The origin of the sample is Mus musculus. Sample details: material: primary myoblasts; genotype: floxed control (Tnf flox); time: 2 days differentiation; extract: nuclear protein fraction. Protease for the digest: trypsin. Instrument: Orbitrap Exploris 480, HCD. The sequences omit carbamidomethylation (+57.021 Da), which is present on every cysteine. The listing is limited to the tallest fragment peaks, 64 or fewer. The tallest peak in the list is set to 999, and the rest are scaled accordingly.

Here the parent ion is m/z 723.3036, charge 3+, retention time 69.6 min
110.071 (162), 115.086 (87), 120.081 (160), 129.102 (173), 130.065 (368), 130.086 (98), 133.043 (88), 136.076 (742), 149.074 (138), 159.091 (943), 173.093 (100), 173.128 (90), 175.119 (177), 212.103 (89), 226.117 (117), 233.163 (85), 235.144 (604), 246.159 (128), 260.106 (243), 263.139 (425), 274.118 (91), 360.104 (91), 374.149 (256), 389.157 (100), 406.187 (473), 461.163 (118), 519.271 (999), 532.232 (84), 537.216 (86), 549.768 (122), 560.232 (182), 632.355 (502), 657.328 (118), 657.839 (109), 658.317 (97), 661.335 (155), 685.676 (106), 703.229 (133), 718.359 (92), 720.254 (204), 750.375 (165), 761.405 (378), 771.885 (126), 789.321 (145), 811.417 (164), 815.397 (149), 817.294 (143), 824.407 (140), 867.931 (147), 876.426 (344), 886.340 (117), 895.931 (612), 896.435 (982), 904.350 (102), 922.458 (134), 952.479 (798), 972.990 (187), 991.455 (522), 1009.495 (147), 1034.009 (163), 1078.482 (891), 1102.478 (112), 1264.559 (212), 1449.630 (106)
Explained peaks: 175.119 y1, 246.159 y2, 406.187 y3, 519.271 y4, 632.355 y5, 761.405 y6, 876.426 y7, 991.455 y8, 1078.482 y9, 1264.559 y10, 260.106 b2, 374.149 b3, 560.232 b4, 720.254 b5, 904.350 b7, 389.157 y3-NH3, 703.229 b5-NH3, 886.340 b7-H2O, 532.232 a4, 274.118 int. SW, 360.104 int. DDE, 461.163 int. NWC, 133.043 C(cam) immonium, 159.091 W immonium
Best hit: MQNWCPSWSDDEIICAR
Posterior probability: 99%
Modified residues: only the fixed ones; Molecular formula: C91H134N26O30S3; Theoretical neutral mass: 2166.8921 Da; Precursor error: -1.5 ppm; Share of listed intensity explained: 46%; Backbone bonds with an ion: 14 of 16; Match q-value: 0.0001; From protein: Eukaryotic translation initiation factor 2A (Eif2a, Q8BJW6); Neutral mass: 2166.889 Da